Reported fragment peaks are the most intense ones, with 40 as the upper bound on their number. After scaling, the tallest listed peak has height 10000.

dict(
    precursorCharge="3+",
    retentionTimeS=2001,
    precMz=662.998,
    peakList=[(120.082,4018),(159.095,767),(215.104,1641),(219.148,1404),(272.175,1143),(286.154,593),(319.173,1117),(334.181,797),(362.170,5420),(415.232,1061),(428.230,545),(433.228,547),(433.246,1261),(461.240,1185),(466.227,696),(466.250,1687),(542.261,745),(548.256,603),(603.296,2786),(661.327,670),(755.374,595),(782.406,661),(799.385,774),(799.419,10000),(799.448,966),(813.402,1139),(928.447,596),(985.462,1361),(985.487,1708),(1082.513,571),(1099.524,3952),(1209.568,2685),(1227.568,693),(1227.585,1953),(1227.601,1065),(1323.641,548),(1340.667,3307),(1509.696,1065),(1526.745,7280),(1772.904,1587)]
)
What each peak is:
319.173 y(3)
466.250 y(4)
603.296 y(5)
799.419 y(7)
928.447 y(8)
985.487 y(9)
1099.524 y(10)
1227.585 y(11)
1340.667 y(12)
1526.745 y(13)
813.402 y(14)^2
1772.904 y(15)
215.104 b(2)
362.170 b(3)
461.240 b(4)
782.406 y(7)-NH3
1082.513 y(10)-NH3
1209.568 y(11)-H2O
1323.641 y(12)-NH3
1509.696 y(13)-NH3
755.374 y(13)-NH3^2
334.181 a(3)
433.246 a(4)
286.154 VW internal
428.230 WLQ internal
120.082 immonium F
Call: VDFVWLQNGEPVHFGSR - 0.99
Mods: none; Elemental formula: C92H131N25O25; Share of listed intensity explained: 82%; Bonds covered: 12 of 16; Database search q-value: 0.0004; Observed mass: 1985.972 Da; Order not shown by the fragments: V1-D2, P11-V12, G15-R17

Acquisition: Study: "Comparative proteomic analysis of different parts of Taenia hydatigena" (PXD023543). The sample was prepared from Taenia hydatigena. The study compares the proteomes of two parts of the larval cyst (Cysticercus tenuicollis) of the canine tapeworm Taenia hydatigena: the scolex (CS) and the cyst without the scolex (CWS). The cysts were collected from the mesentery of slaughtered sheep and profiled by label-free LC-MS/MS, with selected proteins validated by Western blotting. The digestion used trypsin. The measurements were made on TripleTOF 5600.